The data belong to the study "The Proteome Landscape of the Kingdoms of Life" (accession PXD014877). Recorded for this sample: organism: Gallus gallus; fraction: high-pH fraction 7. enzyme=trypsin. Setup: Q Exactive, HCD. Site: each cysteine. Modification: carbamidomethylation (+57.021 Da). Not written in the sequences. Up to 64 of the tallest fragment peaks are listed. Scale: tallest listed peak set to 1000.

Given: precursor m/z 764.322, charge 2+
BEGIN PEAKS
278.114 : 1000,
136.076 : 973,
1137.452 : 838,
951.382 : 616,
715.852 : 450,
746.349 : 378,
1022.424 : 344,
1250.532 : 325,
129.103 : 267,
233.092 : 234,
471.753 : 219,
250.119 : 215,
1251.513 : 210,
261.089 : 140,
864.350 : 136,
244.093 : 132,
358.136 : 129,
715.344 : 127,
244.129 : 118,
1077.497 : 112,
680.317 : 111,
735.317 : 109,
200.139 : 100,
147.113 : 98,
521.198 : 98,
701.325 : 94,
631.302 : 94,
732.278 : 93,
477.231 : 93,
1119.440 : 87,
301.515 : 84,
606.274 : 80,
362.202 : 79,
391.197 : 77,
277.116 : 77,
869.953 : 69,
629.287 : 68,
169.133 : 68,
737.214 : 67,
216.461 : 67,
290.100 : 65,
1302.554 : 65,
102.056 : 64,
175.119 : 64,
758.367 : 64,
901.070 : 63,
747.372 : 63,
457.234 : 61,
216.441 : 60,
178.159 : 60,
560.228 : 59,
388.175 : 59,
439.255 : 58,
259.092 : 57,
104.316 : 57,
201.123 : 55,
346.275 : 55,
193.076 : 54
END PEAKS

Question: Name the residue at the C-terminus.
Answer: Lysine, written K.

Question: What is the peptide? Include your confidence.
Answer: YNLDASEEEDTNK 99%

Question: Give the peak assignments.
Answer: 102.056 [immonium E] | 129.103 [y1-H2O] | 136.076 [immonium Y] | 147.113 [y1] | 244.129 [y2-NH3] | 250.119 [a2] | 259.092 [internal-EE] | 261.089 [b2-NH3] | 278.114 [b2] | 362.202 [y3] | 391.197 [b3] | 477.231 [y4] | 560.228 [b5-NH3] | 606.274 [y5] | 735.317 [y6] | 864.350 [y7] | 951.382 [y8] | 1022.424 [y9] | 1119.440 [y10-H2O] | 1137.452 [y10] | 1250.532 [y11]

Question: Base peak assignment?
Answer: What appears at m/z 278.114 is b2, namely the first 2 residues (YN), charge 1+.

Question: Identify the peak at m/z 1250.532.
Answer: m/z 1250.532 is due to y11, that is, the last 11 residues (LDASEEEDTNK), charge 1+.

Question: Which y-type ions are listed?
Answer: y1, y3, y4, y5, y6, y7, y8, y9, y10 and y11.